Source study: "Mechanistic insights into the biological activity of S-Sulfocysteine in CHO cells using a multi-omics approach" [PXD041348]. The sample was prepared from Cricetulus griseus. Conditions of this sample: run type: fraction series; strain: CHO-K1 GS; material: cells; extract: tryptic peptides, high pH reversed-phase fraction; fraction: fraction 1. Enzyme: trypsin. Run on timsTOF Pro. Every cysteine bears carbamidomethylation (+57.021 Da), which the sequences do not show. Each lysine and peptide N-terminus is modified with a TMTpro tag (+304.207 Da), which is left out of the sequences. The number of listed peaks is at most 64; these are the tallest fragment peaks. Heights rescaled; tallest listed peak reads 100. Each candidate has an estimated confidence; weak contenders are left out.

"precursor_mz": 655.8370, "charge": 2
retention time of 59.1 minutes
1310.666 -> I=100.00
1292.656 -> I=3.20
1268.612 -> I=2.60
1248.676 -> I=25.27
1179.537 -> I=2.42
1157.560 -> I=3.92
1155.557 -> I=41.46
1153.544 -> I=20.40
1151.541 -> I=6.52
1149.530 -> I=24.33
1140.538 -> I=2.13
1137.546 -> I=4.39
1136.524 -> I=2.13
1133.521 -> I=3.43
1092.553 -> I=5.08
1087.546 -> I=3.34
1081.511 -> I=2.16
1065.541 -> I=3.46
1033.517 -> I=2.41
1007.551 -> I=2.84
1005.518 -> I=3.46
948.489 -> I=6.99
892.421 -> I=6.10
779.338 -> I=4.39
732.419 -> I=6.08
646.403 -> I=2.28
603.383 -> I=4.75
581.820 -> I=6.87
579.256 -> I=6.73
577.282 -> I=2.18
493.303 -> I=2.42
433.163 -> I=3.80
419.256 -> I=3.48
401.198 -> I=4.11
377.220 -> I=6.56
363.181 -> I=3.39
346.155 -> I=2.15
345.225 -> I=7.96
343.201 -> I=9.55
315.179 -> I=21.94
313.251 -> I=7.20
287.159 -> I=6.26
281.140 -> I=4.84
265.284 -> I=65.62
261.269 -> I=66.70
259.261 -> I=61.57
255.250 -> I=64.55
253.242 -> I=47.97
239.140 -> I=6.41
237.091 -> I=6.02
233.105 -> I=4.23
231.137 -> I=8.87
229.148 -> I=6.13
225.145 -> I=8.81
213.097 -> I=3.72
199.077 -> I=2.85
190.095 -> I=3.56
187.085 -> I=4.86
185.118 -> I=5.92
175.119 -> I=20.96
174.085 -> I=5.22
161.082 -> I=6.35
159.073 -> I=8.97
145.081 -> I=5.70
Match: NLAESEGMR
ID confidence: 0.90
Modified residues: only the fixed ones
Monoisotopic mass: 1309.6621 Da
Mass error: -2.0 ppm
Intensity explained: 21%
Backbone bonds with an ion: 7 of 8
From protein: Xaa-Pro aminopeptidase 1 (Xpnpep1, A0A8C2MYB7)
Protein positions: 371-379
Taxon: Cricetulus griseus
Order taken from the database: S5-E6
Peak labels:
prec 1310.666
y1 175.119
b6 948.489
y5 579.256
y8 892.421
b4 732.419
b3 603.383
y7 779.338
b1 419.256
b7 1005.518
y3 363.181
y3-NH3 346.155